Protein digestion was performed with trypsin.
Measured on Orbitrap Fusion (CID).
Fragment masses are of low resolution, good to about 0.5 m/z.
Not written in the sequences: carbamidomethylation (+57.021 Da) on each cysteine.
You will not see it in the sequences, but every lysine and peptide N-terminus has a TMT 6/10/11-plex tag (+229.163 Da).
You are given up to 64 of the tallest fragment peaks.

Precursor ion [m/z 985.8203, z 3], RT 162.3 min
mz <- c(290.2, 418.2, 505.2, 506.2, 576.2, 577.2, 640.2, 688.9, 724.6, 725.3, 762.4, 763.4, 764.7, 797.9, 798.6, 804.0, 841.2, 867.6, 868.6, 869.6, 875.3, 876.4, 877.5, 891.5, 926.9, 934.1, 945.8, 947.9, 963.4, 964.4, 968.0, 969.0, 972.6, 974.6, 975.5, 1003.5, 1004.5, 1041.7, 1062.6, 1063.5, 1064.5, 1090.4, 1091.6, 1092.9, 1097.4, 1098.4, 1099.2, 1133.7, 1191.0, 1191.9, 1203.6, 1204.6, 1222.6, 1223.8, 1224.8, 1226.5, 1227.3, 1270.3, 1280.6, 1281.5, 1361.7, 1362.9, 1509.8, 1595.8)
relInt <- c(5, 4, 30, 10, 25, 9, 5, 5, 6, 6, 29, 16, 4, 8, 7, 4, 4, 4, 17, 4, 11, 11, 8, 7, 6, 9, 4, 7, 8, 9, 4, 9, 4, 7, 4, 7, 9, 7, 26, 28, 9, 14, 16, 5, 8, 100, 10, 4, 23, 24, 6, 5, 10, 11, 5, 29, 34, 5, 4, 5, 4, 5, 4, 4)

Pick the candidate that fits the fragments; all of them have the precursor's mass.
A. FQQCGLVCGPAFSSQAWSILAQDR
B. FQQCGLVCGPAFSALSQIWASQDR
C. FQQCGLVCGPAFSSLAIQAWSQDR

B, i.e. FQQCGLVCGPAFSALSQIWASQDR. Matching the b and y ions to the spectrum gives 10 for A, 16 for B and 12 for C.

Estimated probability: 0.99
Fragment ions:
mz,ion
290.2,y2+
418.2,y3+
505.2,y4+ or b2+
576.2,y5+
577.2,y5+ M+1
762.4,y6+
763.4,y6+ M+1
797.9,b12++
867.6,y16++
875.3,y7+
963.4,b6+
968.0,b16-H2O++
1003.5,y8+
1062.6,b7+
1090.4,y9+
1097.4,b18++
1191.0,b19++
1203.6,y10+
1222.6,b8+
1226.5,y22++ or b20++
1361.7,y12+